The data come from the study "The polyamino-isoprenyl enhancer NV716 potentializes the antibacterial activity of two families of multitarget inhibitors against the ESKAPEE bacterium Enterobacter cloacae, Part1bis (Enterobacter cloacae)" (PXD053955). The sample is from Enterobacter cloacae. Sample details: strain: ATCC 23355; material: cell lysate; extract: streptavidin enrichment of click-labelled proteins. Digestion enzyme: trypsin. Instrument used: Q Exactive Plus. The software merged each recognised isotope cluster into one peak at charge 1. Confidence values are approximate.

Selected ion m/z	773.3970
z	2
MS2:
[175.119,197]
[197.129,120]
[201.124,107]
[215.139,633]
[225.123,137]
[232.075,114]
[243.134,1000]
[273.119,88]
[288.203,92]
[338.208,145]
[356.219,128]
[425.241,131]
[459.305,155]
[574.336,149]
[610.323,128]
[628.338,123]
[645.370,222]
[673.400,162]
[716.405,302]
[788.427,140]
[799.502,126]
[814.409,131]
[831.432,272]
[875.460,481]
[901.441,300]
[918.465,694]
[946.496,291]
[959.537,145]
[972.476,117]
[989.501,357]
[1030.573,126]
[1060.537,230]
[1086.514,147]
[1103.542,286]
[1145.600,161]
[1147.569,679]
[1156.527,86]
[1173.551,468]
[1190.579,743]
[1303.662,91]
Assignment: ELISNASDAADK[Carbamyl]LR
Match confidence: 90%
Formula: C63H108N20O25 | Theoretical neutral mass: 1544.7794 Da | Mass error: -0.0 ppm | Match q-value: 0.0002 | Observed mass: 1544.779 Da | Residues whose order the peaks leave open: E1-L2
Ions assigned: y1 175.12 | int. IS 201.12 | a2 215.14 | b2-H2O 225.12 | b2 243.13 | int. SNA 273.12 | y2 288.20 | b3-H2O 338.21 | b3 356.22 | b4-H2O 425.24 | y3 459.31 | y4 574.34 | b6-H2O 610.32 | y5 645.37 | y6 716.41 | y7-NH3 814.41 | y7 831.43 | y8 918.47 | y9 989.50 | y10-NH3 1086.51 | y10 1103.54 | y11-NH3 1173.55 | y11 1190.58 | y12 1303.66